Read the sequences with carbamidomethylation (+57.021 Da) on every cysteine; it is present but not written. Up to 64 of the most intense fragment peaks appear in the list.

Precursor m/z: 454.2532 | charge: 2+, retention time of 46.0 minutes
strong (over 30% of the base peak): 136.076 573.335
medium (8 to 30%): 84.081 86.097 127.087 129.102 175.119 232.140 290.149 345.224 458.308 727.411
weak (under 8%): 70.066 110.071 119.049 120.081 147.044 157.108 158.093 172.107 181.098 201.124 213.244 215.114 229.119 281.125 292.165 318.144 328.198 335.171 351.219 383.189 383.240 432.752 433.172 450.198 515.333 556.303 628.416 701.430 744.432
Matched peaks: 84.081 -> Imm-K-NH3; 86.097 -> Imm-L/I; 136.076 -> Imm-Y; 157.108 -> y1-H2O; 158.093 -> y1-NH3; 175.119 -> y1; 201.124 -> internal DL-CO; 215.114 -> y2-NH3; 229.119 -> internal DL; 232.140 -> y2; 318.144 -> b2-NH3; 328.198 -> y3-NH3; 335.171 -> b2; 345.224 -> y3; 351.219 -> y6++; 433.172 -> b3-NH3; 450.198 -> b3; 458.308 -> y4; 556.303 -> y5-NH3; 573.335 -> y5; 701.430 -> y6
Ranking:
* [Carbamyl]-YKDLLGR: 0.45
* YK[Carbamyl]DLLGR: 0.40
These differ only in where the modification sits.
Source protein: NTR domain-containing protein (DPMN_172131, A0A9D4E2J1); Protein positions: 1724-1730; Organism: Dreissena polymorpha

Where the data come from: The sample was taken from Dreissena polymorpha. Protein digestion was performed with trypsin. MS instrument: Q Exactive HF.